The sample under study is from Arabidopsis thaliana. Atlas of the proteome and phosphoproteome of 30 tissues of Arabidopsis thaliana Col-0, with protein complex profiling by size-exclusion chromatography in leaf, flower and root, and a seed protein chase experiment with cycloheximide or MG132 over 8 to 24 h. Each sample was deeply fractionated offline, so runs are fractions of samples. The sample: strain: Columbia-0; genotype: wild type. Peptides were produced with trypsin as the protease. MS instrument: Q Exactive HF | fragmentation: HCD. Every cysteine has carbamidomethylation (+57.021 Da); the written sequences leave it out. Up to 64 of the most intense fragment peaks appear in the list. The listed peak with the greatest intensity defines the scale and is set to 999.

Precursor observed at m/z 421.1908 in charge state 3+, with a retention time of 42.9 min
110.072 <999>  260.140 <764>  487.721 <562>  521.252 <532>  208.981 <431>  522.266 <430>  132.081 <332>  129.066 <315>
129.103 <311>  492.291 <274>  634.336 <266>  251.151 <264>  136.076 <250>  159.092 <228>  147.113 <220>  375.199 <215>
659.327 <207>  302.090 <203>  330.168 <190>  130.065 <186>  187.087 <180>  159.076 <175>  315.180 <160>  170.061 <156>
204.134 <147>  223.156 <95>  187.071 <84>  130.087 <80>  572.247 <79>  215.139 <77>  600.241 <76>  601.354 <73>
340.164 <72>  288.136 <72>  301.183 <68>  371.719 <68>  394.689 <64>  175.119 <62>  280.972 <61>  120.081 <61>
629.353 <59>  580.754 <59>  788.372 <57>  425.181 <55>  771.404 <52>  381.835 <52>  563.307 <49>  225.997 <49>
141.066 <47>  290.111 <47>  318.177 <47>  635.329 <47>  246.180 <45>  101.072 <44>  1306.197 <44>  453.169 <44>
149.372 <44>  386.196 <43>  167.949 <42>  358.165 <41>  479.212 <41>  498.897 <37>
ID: TWGEEHFGNGK (confidence 99%)
Calculated mass: 1260.5523 Da | Matched intensity: 50% | Bond coverage: 9 of 10 | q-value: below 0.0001 | Measured neutral mass: 1260.551 Da | Order not shown by the fragments: G3-E4
Interpreted peaks: H immonium 110.072; F immonium 120.081; y1-H2O 129.103; y1-NH3 130.087; y1 147.113; int(GE-CO) 159.076; W immonium 159.092; int(GE) 187.071; y2 204.134; a2 260.140; b2 288.136; y3 318.177; y6++ 330.168; y4 375.199; y7++ 394.689; y9-NH3++ 479.212; y9++ 487.721; y5 522.266; y10-NH3++ 572.247; y10++ 580.754; y6 659.327; y7 788.372